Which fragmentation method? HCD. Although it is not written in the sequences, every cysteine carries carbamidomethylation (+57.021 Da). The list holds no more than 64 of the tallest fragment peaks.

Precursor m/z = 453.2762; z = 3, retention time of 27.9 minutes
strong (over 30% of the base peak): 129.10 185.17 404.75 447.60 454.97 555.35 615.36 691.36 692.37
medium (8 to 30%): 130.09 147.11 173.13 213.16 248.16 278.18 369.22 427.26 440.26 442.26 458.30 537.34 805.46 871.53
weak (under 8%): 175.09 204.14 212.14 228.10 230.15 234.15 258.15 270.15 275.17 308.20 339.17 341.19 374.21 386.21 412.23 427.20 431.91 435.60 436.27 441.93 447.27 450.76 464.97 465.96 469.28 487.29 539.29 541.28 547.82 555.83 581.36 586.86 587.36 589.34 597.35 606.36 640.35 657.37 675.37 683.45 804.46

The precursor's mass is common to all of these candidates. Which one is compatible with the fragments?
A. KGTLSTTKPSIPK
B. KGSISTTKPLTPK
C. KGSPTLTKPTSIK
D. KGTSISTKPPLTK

Choice D (KGTSISTKPPLTK). b and y ions with a match: 6 for A, 9 for B, 3 for C and 15 for D.

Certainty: 99%
Peak identities: y1-H2O 129.10; y1-NH3 130.09; y1 147.11; y2-H2O 230.15; y2 248.16; b3-NH3 270.15; y5^2 278.18; internal PPL 308.20; b4 374.21; y8-H2O^2 427.26; y8^2 436.27; precursor-H2O^3 447.27; precursor-NH3^3 447.60; b9^2 450.76; y4 458.30; b5-H2O 469.28; b5 487.29; y5-H2O 537.34; y5 555.35; b11^2 555.83; b12-H2O^2 597.35; b12^2 606.36; y12^2 615.36; b7-H2O 657.37; b7 675.37; y6 683.45; y8 871.53